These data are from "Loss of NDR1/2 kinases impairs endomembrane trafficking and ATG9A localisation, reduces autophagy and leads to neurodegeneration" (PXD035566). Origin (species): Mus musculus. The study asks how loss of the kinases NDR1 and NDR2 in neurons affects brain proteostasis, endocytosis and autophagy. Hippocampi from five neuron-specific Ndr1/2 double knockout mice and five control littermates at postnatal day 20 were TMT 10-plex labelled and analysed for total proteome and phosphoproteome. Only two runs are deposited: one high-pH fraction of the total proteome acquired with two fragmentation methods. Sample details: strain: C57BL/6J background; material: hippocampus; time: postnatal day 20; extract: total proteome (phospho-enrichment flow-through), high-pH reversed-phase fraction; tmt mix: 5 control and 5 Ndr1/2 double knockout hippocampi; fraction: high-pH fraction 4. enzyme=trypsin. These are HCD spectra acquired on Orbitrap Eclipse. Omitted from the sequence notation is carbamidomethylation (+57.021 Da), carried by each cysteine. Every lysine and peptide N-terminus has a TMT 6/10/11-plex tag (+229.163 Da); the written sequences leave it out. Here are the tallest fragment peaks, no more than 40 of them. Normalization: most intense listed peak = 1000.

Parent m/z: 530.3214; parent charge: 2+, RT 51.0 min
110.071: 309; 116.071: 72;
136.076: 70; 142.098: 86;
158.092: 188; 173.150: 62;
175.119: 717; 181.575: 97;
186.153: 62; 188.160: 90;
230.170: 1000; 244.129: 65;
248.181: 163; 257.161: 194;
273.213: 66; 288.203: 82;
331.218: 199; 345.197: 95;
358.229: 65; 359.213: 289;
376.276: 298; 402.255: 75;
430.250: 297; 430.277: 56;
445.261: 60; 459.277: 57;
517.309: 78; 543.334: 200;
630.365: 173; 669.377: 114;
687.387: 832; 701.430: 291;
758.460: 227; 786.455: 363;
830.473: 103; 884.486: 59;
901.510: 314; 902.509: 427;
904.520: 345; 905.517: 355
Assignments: {"175.119": "y1", "430.277": "y4", "517.309": "y5", "701.430": "y7", "359.213": "b1", "430.250": "b2", "543.334": "b3", "630.365": "b4", "687.387": "b5", "786.455": "b6", "158.092": "y1-17", "257.161": "y2-17", "669.377": "b5-18", "331.218": "a1", "402.255": "a2", "758.460": "a6", "244.129": "SGV internal", "230.170": "intact tag"}
Assignment: EALSGVVR
Confidence: 0.99
Molecular formula: C43[13C]4H83N12[15N]O14
Monoisotopic mass: 1058.6287 Da
Mass error: -0.4 ppm
Share of listed intensity explained: 62%
Bonds covered: 7 of 7
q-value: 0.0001
Organism: Mus musculus
Measured neutral mass: 1058.628 Da